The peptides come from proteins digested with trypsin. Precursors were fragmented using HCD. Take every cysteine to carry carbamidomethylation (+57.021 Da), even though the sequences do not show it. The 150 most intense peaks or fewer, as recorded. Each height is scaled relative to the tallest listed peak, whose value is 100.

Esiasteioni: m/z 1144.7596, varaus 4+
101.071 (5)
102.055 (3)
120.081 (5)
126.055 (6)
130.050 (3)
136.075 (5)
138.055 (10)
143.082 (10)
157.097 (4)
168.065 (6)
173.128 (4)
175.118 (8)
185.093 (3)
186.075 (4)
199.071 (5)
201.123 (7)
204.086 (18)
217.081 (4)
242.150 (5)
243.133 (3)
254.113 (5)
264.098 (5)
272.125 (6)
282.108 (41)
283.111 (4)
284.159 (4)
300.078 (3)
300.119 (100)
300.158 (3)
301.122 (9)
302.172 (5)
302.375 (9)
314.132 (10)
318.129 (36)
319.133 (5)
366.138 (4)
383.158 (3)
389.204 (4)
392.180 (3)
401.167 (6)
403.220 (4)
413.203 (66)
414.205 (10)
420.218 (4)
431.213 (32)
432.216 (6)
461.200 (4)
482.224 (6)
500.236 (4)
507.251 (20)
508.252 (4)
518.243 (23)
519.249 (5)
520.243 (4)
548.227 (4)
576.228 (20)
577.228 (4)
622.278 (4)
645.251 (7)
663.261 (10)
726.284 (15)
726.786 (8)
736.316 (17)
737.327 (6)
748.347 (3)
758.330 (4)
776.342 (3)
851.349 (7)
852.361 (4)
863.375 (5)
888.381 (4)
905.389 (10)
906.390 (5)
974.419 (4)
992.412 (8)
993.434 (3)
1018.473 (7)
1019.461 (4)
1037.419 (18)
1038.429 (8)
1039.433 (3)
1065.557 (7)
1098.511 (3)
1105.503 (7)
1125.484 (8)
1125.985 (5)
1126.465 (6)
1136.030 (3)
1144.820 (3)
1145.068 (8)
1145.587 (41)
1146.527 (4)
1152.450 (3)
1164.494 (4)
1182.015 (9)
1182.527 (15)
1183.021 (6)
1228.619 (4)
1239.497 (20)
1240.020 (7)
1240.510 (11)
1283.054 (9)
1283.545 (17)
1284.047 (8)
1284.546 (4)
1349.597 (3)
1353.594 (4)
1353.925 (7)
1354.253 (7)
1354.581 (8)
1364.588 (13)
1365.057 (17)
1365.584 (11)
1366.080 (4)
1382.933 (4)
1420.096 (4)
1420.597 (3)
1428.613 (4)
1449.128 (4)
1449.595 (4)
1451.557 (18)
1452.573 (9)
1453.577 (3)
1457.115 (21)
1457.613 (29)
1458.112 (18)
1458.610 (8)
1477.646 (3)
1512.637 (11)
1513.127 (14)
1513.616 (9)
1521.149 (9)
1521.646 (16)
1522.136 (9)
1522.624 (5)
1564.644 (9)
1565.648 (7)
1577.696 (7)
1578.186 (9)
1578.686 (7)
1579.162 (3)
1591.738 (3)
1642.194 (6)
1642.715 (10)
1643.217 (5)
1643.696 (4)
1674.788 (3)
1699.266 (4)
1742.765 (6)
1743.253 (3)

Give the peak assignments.
175.118 y1
420.218 y4
507.251 y5
622.278 y6
736.316 y7
851.349 y8
1037.419 y9
1152.450 y10
1239.497 y11
1451.557 y13
726.284 y13(2+)
1564.644 y14
1125.484 y19(2+)
1182.015 y20(2+)
1283.054 y22(2+)
1364.588 y23(2+)
1428.613 y24(2+)
1457.115 y25(2+)
1521.149 y26(2+)
1577.696 y27(2+)
1642.194 y28(2+)
1353.594 y35(3+)
130.050 b1
217.081 b2
318.129 b3
431.213 b4
518.243 b5
1449.128 b25(2+)
1420.096 y24-NH3(2+)
1512.637 y26-NH3(2+)
199.071 b2-H2O
300.119 b3-H2O
413.203 b4-H2O
500.236 b5-H2O
102.055 a1
403.220 a4
157.097 internal SP-CO
173.128 internal LS-CO
185.093 internal SP
201.123 internal LS
242.150 internal IQ
243.133 internal LE
284.159 internal STL-H2O
302.172 internal STL
314.132 internal PTD
389.204 internal STLS
401.167 internal SPTD
461.200 internal PTDF
576.228 internal PTDFD
663.261 internal PTDFDS
101.071 imm(Q)
120.081 imm(F)
136.075 imm(Y)
301.122 b3-H2O M+1
319.133 b3 M+1
414.205 b4-H2O M+1
432.216 b4 M+1
508.252 y5 M+1
519.249 b5 M+1
577.228 internal PTDFD M+1
726.786 y13(2+) M+1
737.327 y7 M+1
852.361 y8 M+1
1038.429 y9 M+1
1039.433 y9 M+2
1125.985 y19(2+) M+1
1182.527 y20(2+) M+1
1183.021 y20(2+) M+2
1240.510 y11 M+1
1283.545 y22(2+) M+1
1284.047 y22(2+) M+2
1284.546 y22(2+) M+3
1353.925 y35(3+) M+1
1354.253 y35(3+) M+2
1354.581 y35(3+) M+3
1420.597 y24-NH3(2+) M+1
1452.573 y13 M+1
1453.577 y13 M+2
1457.613 y25(2+) M+1
1458.112 y25(2+) M+2
1458.610 y25(2+) M+3
1513.127 y26-NH3(2+) M+1
1513.616 y26-NH3(2+) M+2
1521.646 y26(2+) M+1
1522.136 y26(2+) M+2
1522.624 y26(2+) M+3
1565.648 y14 M+1
1578.186 y27(2+) M+1
1578.686 y27(2+) M+2
1579.162 y27(2+) M+3
1642.715 y28(2+) M+1
1643.217 y28(2+) M+2
1643.696 y28(2+) M+3

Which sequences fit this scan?
[+42.0106]-SSTLSPTDFDSLEIQGQYSDINNRWDLPDSDWDNDSSSAR
Confidence: firm

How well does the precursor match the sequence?
The calculated m/z equals 1144.7537; accordingly, the error equals +5.1 ppm.

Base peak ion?
For m/z 300.119, the assignment is b3-H2O: the first 3 residues (SST), charge 1+ after loss of water.

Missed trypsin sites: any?
It contains 1, located after R24.

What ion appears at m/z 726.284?
Peak m/z 726.284 -> y13(2+): the last 13 residues (PDSDWDNDSSSAR), charge 2+.